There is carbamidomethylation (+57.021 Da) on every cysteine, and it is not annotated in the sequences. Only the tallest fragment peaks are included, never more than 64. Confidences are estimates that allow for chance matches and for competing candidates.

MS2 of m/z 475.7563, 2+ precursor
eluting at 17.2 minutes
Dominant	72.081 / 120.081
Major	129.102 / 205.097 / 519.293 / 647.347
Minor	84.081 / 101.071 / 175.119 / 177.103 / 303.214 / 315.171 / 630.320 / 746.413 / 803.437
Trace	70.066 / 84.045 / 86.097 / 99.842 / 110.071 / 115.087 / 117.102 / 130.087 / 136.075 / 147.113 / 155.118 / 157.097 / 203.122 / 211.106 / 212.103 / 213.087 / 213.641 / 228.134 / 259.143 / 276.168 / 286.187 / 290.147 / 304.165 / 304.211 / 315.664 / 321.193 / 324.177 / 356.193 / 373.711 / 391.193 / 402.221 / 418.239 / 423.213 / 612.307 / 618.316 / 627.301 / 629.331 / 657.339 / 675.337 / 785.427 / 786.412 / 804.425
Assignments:
* 72.08 = immonium V
* 84.05 = immonium Q-NH3
* 84.08 = immonium K-NH3
* 101.07 = immonium Q
* 120.08 = immonium F
* 129.10 = y1-H2O
* 130.09 = y1-NH3
* 147.11 = y1
* 157.10 = internal-GV
* 177.10 = a2
* 205.10 = b2
* 228.13 = internal-VQ
* 276.17 = a3
* 286.19 = y2-NH3
* 303.21 = y2
* 304.17 = b3
* 315.17 = y5-H2O^2
* 315.66 = y5-NH3^2
* 324.18 = y5^2
* 373.71 = y6^2
* 402.22 = y7^2
* 418.24 = y3
* 519.29 = y4
* 629.33 = y5-H2O
* 630.32 = y5-NH3
* 647.35 = y5
* 746.41 = y6
* 785.43 = y7-H2O
* 786.41 = y7-NH3
* 803.44 = y7
Rank 1: FGVQTDRK
Estimated probability: 99%
Calculated monoisotopic mass: 949.4981 Da
Matched intensity: 84%
From protein: SH3 domain-containing protein (DPMN_053026, A0A9D4CMY5)
Order not shown by the fragments: none

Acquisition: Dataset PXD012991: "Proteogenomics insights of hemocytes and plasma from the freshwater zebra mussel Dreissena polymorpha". Source species: Dreissena polymorpha. Protease used: trypsin. Acquired on Q Exactive.